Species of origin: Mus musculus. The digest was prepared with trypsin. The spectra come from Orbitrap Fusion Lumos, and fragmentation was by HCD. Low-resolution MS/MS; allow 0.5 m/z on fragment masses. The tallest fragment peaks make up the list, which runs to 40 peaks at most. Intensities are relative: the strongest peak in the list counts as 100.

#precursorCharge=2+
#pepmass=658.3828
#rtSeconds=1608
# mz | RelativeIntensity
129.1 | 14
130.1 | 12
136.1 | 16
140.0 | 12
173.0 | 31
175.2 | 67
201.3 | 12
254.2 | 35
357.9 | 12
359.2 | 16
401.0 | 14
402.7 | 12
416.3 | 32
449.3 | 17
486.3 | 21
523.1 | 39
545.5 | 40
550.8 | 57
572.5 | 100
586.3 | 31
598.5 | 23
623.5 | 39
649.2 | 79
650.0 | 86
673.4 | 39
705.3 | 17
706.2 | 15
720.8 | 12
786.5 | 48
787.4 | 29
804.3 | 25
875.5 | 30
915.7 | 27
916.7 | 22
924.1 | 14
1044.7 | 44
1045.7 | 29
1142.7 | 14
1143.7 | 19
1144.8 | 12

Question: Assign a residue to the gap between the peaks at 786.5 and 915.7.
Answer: They sit 129.2 apart, and that matches glutamate (E) (residue mass 129.0).

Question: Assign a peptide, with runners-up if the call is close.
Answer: ATVEELKEKLR
Est. probability: 99%
Runners-up: none found

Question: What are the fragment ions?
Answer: b2+ = 173.0 | y1+ = 175.2 | b3-H2O+ = 254.2 | b4+ = 401.0 | y3+ = 416.3 | y7-H2O++ = 449.3 | y8++ = 523.1 | y4+ = 545.5 | y9++ = 572.5 | precursor-H2O++ = 649.2 | y5+ = 673.4 | y6+ = 786.5 | y6+ isotope = 787.4 | y7+ = 915.7 | y8+ = 1044.7 | y8+ isotope = 1045.7 | y9+ = 1143.7 | y9+ isotope = 1144.8

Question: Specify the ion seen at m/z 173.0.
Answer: You are looking at b2+ at m/z 173.0, which corresponds to the first 2 residues (AT), charge 1+.

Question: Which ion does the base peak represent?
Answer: The peak at m/z 572.5 is y9++: the last 9 residues (VEELKEKLR), charge 2+.